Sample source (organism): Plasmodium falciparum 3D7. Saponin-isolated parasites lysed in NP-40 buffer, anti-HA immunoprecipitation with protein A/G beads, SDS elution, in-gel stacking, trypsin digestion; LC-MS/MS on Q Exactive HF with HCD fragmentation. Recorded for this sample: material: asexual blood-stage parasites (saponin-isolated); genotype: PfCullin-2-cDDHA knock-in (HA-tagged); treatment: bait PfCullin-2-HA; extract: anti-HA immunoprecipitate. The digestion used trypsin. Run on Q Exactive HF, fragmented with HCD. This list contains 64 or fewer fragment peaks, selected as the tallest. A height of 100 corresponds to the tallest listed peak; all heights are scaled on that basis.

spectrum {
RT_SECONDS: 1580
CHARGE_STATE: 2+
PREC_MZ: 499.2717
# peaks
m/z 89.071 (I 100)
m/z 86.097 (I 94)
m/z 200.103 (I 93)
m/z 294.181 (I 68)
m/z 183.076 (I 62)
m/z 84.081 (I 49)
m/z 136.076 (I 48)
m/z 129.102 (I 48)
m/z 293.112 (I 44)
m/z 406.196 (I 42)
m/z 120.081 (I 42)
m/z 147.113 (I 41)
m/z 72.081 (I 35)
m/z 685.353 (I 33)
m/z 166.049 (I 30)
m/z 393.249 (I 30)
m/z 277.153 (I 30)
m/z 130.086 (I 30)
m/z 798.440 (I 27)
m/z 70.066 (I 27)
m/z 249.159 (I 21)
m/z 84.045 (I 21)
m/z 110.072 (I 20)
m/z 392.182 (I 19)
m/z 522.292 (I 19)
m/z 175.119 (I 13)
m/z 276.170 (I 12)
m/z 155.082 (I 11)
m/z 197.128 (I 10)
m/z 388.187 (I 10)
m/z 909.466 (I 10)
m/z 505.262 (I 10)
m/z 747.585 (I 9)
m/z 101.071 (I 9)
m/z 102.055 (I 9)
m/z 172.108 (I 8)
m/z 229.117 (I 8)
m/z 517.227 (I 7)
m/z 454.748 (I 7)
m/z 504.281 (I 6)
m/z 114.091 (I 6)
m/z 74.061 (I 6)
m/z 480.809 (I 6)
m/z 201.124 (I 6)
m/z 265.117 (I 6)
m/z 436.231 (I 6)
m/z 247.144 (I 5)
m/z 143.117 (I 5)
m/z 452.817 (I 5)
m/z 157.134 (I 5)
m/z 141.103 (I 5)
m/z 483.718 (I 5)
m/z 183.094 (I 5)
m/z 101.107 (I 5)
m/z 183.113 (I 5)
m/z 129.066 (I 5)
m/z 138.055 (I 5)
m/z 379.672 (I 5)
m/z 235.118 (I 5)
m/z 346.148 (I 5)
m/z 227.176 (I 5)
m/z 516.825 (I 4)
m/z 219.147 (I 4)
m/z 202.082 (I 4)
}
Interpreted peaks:
ion	m/z
y1	147.113
y2	294.181
y3	393.249
y4	522.292
y5	685.353
y6	798.440
b2	200.103
y1-H2O	129.102
y1-NH3	130.086
y2-H2O	276.170
y2-NH3	277.153
y4-H2O	504.281
y4-NH3	505.262
y7-NH3	909.466
y7-H2O^2	454.748
b2-NH3	183.076
a2	172.108
internal-EV-CO	201.124
internal-VF-CO	219.147
internal-EV	229.117
internal-VF	247.144
internal-YE-CO	265.117
internal-YE	293.112
internal-IYE-H2O	388.187
internal-YEV	392.182
internal-IYE	406.196
imm. V	72.081
imm. E-H2O	84.045
imm. K-NH3	84.081
imm. L/I	86.097
imm. Q	101.071
imm. K	101.107
imm. E	102.055
imm. F	120.081
imm. Y	136.076
Proposed peptide: AQIYEVFK (almost certain)
Mods: none; Calculated mass: 996.5280 Da; Error: +0.8 ppm; Bonds covered: 6 of 7; Protein: RNA helicase (PF3D7_1468700, Q8IKF0); Position in protein: 184-191; Order not shown by the fragments: A1-Q2